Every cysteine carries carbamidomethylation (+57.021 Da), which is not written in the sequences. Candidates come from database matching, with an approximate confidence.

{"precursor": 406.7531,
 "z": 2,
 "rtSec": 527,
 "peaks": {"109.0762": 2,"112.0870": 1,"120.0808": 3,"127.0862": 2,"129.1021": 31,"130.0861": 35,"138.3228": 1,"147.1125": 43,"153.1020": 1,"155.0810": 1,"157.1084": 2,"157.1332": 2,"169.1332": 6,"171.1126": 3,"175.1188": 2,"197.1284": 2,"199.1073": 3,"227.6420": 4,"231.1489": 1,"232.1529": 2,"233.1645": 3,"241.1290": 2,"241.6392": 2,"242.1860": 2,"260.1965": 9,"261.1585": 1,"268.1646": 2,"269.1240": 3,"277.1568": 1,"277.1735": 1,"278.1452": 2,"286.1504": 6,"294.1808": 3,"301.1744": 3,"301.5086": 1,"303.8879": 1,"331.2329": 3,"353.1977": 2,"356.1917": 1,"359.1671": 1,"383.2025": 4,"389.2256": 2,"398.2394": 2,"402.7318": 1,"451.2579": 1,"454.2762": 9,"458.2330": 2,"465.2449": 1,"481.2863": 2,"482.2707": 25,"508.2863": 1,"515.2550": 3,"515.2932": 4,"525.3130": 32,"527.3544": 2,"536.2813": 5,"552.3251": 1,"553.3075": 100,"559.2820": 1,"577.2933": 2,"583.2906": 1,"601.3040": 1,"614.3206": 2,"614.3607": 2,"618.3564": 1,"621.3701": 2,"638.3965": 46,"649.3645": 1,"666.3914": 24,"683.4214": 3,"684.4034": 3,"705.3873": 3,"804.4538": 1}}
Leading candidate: REPVAIK [98%]
PTMs: none
Elemental formula: C36H65N11O10
Mass error: +0.1 ppm
Matched intensity: 82%
Cleavages seen: 5 of 6
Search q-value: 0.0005
Protein match: Titin (TTN, Q8WZ42)
Position in protein: 4044-4050
Neutral mass: 811.492 Da
Assigned peaks:
112.0870,imm. R-NH3
129.1021,y1-H2O
130.0861,y1-NH3
147.1125,y1
169.1332,int. PV-CO
171.1126,int. VA
197.1284,int. PV
241.6392,b4++
242.1860,y2-H2O
260.1965,y2
268.1646,int. PVA
269.1240,b2-NH3
277.1568,b5++
286.1504,b2
331.2329,y3
383.2025,b3
398.2394,parent-NH3++
454.2762,a4
465.2449,b4-NH3
482.2707,b4
525.3130,a5
527.3544,y5
536.2813,b5-NH3
553.3075,b5
638.3965,a6
649.3645,b6-NH3
666.3914,b6

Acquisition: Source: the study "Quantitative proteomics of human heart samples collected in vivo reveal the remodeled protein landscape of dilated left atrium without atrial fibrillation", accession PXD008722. Sample: Homo sapiens. Conditions of this sample: material: right atrium biopsy; clinical group: mitral valve regurgitation; fraction: 3. The protein sample was treated with trypsin for digestion. Spectra were recorded on Q Exactive using HCD fragmentation.